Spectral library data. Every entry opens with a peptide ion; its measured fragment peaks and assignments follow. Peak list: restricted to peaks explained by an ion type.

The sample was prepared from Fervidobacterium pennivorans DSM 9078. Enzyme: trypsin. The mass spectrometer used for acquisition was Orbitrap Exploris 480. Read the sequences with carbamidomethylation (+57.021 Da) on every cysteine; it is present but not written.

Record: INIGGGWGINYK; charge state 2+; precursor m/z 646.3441
productMz: 129.102 ab: 41 id: y1-H2O
productMz: 130.086 ab: 11 id: y1-NH3
productMz: 136.075 ab: 46 id: imm Y
productMz: 143.118 ab: 8 id: internal-IG-CO
productMz: 147.112 ab: 20 id: y1
productMz: 159.091 ab: 11 id: imm W
productMz: 171.113 ab: 8 id: internal-IG
productMz: 200.139 ab: 29 id: a2
productMz: 211.107 ab: 18 id: b2-NH3
productMz: 228.134 ab: 100 id: b2
productMz: 285.156 ab: 7 id: internal-NIG
productMz: 310.177 ab: 6 id: y2
productMz: 424.218 ab: 20 id: y3
productMz: 594.326 ab: 14 id: y5
productMz: 780.398 ab: 8 id: y6
productMz: 837.421 ab: 9 id: y7
productMz: 868.464 ab: 12 id: b9
productMz: 894.443 ab: 17 id: y8
productMz: 951.465 ab: 63 id: y9
productMz: 1064.551 ab: 22 id: y10
productMz: 1178.593 ab: 7 id: y11
Certainty: secure, 99%

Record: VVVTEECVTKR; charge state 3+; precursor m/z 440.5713
productMz: 171.149 ab: 100 id: a2
productMz: 175.119 ab: 41 id: y1
productMz: 199.144 ab: 38 id: b2
productMz: 303.214 ab: 15 id: y2
productMz: 387.700 ab: 9 id: y6-H2O(2+)
productMz: 404.262 ab: 12 id: y3
productMz: 452.224 ab: 9 id: y7-H2O(2+)
productMz: 461.228 ab: 9 id: y7(2+)
productMz: 502.746 ab: 8 id: y8-H2O(2+)
productMz: 511.750 ab: 37 id: y8(2+)
productMz: 561.284 ab: 20 id: y9(2+)
productMz: 610.819 ab: 13 id: y10(2+)
productMz: 639.333 ab: 18 id: b6-H2O
productMz: 663.363 ab: 16 id: y5
productMz: 792.403 ab: 37 id: y6
productMz: 921.445 ab: 39 id: y7
productMz: 1022.491 ab: 35 id: y8
Certainty: secure, 99%

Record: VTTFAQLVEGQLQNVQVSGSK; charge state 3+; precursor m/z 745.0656
productMz: 120.081 ab: 13 id: imm F
productMz: 129.102 ab: 19 id: y1-H2O
productMz: 147.113 ab: 17 id: y1
productMz: 173.128 ab: 24 id: a2
productMz: 183.112 ab: 18 id: b2-H2O
productMz: 185.165 ab: 10 id: internal-LV-CO
productMz: 186.087 ab: 39 id: internal-GQ
productMz: 200.103 ab: 15 id: internal-AQ
productMz: 201.123 ab: 29 id: b2
productMz: 213.160 ab: 9 id: internal-LV
productMz: 221.129 ab: 12 id: internal-TF-CO
productMz: 228.133 ab: 10 id: internal-VQ
productMz: 229.118 ab: 14 id: internal-VE
productMz: 234.146 ab: 9 id: y2
productMz: 242.150 ab: 24 id: internal-QL
productMz: 249.123 ab: 12 id: internal-TF
productMz: 284.160 ab: 28 id: b3-H2O
productMz: 291.166 ab: 19 id: y3
productMz: 297.119 ab: 25 id: internal-EGQ-H2O
productMz: 313.187 ab: 11 id: internal-AQL
productMz: 315.128 ab: 17 id: internal-EGQ
productMz: 347.170 ab: 14 id: internal-FAQ
productMz: 378.197 ab: 80 id: y4
productMz: 448.216 ab: 9 id: internal-TFAQ
productMz: 464.745 ab: 16 id: y9-H2O(2+)
productMz: 477.266 ab: 39 id: y5
productMz: 520.273 ab: 8 id: b5
productMz: 587.312 ab: 10 id: y6-H2O
productMz: 588.300 ab: 27 id: y6-NH3
productMz: 605.325 ab: 60 id: y6
productMz: 630.321 ab: 9 id: b6-H2O
productMz: 648.334 ab: 21 id: b6
productMz: 704.393 ab: 39 id: y7
productMz: 743.408 ab: 17 id: b7-H2O
productMz: 761.419 ab: 33 id: b7
productMz: 801.414 ab: 10 id: y8-NH3
productMz: 818.435 ab: 100 id: y8
productMz: 842.478 ab: 8 id: b8-H2O
productMz: 860.484 ab: 16 id: b8
productMz: 928.475 ab: 10 id: y9-H2O
productMz: 929.471 ab: 43 id: y9-NH3
productMz: 946.493 ab: 73 id: y9
productMz: 1059.575 ab: 44 id: y10
productMz: 1227.633 ab: 10 id: y12-NH3
productMz: 1244.655 ab: 19 id: y12
productMz: 1356.673 ab: 9 id: y13-NH3
productMz: 1373.693 ab: 19 id: y13
Certainty: secure, 99%